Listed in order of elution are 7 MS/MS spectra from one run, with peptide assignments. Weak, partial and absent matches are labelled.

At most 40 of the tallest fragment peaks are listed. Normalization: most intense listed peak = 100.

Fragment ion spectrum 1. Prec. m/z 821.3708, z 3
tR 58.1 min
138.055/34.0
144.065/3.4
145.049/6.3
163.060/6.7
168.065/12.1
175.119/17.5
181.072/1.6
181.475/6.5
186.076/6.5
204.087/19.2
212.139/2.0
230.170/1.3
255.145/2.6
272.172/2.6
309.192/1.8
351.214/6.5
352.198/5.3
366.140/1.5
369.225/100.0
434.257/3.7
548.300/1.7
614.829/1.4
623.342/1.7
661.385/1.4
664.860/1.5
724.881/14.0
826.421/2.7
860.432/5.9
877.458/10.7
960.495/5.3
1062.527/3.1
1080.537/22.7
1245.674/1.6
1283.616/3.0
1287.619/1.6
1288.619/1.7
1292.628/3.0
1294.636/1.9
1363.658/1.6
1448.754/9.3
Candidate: [TMTpro]-EN[Glycan:HexNAc2Hex5]ITDPPR (fairly high, 90%)
Bond coverage: 6 of 7
Ions assigned:
138.055  HexNAc fragment
144.065  HexNAc fragment
168.065  HexNAc-2H2O
175.119  y1
186.076  HexNAc-H2O
204.087  HexNAc
255.145  y2-NH3
272.172  y2
351.214  y3-H2O
352.198  y3-NH3
366.140  HexHexNAc
369.225  y3
434.257  b1
548.300  b2
623.342  Y0²⁺
661.385  b3
724.881  Y1²⁺
826.421  Y2²⁺
860.432  b5-NH3
877.458  b5
1245.674  Y0
1448.754  Y1

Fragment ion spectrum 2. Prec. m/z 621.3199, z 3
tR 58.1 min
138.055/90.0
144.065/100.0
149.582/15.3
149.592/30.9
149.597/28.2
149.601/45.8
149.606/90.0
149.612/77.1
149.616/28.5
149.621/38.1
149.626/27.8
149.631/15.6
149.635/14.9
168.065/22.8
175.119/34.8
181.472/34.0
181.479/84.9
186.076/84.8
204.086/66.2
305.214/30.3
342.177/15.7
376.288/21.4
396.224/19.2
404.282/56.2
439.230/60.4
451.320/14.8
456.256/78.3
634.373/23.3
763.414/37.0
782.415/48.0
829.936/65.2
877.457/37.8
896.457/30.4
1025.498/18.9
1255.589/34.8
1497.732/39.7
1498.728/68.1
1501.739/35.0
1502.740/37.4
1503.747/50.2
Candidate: [TMTpro]-VTEENPTQPPSR + O-linked sugar of composition HexNAc1 (+203.079 Da) (site open) (fairly high, 90%)
Ions assigned:
138.055  HexNAc fragment
144.065  HexNAc fragment
168.065  HexNAc-2H2O
175.119  y1
186.076  HexNAc-H2O
204.086  HexNAc
305.214  cleaved tag
342.177  y3-NH3
376.288  a1
404.282  b1
439.230  y4-NH3
456.256  y4
634.373  b3
763.414  b4
782.415  y7
829.936  Y0²⁺
877.457  b5
896.457  y8
1025.498  y9
1255.589  y11

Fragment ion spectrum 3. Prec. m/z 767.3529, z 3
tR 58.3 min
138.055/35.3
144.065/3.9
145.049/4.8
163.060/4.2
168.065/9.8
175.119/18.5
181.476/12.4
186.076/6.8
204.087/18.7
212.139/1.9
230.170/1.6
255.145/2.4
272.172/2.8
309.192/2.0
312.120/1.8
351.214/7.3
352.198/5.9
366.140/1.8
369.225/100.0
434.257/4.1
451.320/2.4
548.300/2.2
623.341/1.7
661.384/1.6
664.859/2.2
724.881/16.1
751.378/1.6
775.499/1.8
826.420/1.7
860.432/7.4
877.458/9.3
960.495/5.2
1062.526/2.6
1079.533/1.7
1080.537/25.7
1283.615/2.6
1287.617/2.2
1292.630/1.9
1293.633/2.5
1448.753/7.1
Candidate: [TMTpro]-EN[Glycan:HexNAc2Hex4]ITDPPR (fairly high, 90%)
Bond coverage: 6 of 7
Ions assigned:
138.055  HexNAc fragment
144.065  HexNAc fragment
168.065  HexNAc-2H2O
175.119  y1
186.076  HexNAc-H2O
204.087  HexNAc
255.145  y2-NH3
272.172  y2
351.214  y3-H2O
352.198  y3-NH3
366.140  HexHexNAc
369.225  y3
434.257  b1
548.300  b2
623.341  Y0²⁺
661.384  b3
724.881  Y1²⁺
826.420  Y2²⁺
860.432  b5-NH3
877.458  b5
1448.753  Y1

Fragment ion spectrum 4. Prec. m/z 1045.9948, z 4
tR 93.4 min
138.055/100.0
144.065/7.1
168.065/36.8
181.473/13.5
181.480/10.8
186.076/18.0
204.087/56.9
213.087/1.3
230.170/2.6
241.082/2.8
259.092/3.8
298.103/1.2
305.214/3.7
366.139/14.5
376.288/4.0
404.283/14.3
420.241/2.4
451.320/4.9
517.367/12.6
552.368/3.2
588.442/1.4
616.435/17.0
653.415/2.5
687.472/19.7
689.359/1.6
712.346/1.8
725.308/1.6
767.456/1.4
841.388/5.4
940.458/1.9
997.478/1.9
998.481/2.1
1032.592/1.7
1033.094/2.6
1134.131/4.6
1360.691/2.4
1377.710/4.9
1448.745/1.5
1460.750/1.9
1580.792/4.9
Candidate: [TMTpro]-VLVAPPSEEANTTK[TMTpro] carrying about 2117 Da of N-glycan of unsettled composition (fairly high, 90%)
Ions assigned:
138.055  HexNAc fragment
144.065  HexNAc fragment
168.065  HexNAc-2H2O
186.076  HexNAc-H2O
204.087  HexNAc
241.082  int EE-H2O
259.092  int EE
305.214  cleaved tag
366.139  HexHexNAc
376.288  a1
404.283  b1
451.320  y1
517.367  b2
552.368  y2
588.442  a3
616.435  b3
653.415  y3
687.472  b4
689.359  y10²⁺
767.456  y4
1032.592  Y0²⁺
1033.094  Y0²⁺ 13C
1134.131  Y1²⁺
1360.691  y10-NH3
1377.710  y10
1448.745  y11

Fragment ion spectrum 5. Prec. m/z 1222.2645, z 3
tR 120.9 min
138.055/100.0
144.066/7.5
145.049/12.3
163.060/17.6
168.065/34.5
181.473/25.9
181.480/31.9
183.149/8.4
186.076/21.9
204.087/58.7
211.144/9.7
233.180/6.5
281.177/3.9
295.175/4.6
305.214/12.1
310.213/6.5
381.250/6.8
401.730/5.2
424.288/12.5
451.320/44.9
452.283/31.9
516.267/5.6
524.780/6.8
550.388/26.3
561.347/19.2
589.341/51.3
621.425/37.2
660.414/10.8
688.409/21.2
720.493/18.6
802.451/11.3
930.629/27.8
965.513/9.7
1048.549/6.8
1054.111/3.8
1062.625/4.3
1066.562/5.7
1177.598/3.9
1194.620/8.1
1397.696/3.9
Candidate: no peptide assigned

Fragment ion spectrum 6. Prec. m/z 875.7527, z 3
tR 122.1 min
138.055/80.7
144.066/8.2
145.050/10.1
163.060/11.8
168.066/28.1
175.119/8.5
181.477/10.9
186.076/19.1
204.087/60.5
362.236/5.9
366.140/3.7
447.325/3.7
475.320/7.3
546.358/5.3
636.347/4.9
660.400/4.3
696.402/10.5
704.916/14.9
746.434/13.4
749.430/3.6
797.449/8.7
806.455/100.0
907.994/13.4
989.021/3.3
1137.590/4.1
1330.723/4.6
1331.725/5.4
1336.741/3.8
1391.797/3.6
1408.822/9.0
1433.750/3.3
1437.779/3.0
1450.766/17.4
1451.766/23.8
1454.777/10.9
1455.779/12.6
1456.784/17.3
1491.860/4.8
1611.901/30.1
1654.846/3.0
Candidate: [TMTpro]-GIAN[Glycan:HexNAc2Hex5]LSNFIR (fairly high, 90%)
Bond coverage: 6 of 9
Ions assigned:
138.055  HexNAc fragment
144.066  HexNAc fragment
168.066  HexNAc-2H2O
175.119  y1
186.076  HexNAc-H2O
204.087  HexNAc
362.236  b1
366.140  HexHexNAc
447.325  a2
475.320  b2
546.358  b3
636.347  y5
660.400  b4
704.916  Y0²⁺
749.430  y6
806.455  Y1²⁺
907.994  Y2²⁺
989.021  Y3²⁺
1408.822  Y0
1611.901  Y1

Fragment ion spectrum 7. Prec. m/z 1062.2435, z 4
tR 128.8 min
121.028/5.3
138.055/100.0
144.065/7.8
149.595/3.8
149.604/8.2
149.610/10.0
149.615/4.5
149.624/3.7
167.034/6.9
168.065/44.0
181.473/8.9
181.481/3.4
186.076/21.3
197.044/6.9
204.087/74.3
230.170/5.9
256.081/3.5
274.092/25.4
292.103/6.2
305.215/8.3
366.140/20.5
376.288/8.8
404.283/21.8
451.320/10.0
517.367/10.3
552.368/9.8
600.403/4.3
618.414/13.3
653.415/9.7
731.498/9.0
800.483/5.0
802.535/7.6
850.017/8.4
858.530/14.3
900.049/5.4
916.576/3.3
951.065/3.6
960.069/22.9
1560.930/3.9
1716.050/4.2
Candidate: [TMTpro]-VLTLAN[Glycan:HexNAc4Hex7NeuAc2]FTTK[TMTpro] via the M+1 peak (fairly high, 90%)
Bond coverage: 9 of 9; Species: Mus musculus
Ions assigned:
138.055  HexNAc fragment
144.065  HexNAc fragment
168.065  HexNAc-2H2O
186.076  HexNAc-H2O
204.087  HexNAc
274.092  NeuAc-H2O
292.103  NeuAc
305.215  cleaved tag
366.140  HexHexNAc
376.288  a1
404.283  b1
451.320  y1
517.367  b2
552.368  y2
600.403  b3-H2O
618.414  b3
653.415  y3
731.498  b4
800.483  y4
802.535  b5
858.530  Y0²⁺
916.576  b6
960.069  Y1²⁺
1716.050  Y0

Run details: The study's record names Homo sapiens and Mus musculus. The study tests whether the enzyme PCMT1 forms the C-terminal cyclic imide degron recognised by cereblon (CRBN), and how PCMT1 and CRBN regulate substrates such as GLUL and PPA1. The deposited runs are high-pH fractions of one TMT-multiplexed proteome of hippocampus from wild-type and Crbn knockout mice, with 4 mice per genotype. Sample conditions: run type: fraction series; material: hippocampus; tmt channels: wild type and Crbn knockout mice (4 each); fraction: 4. Digestion was done with trypsin. MS2 spectra: HCD, acquired on Orbitrap Eclipse.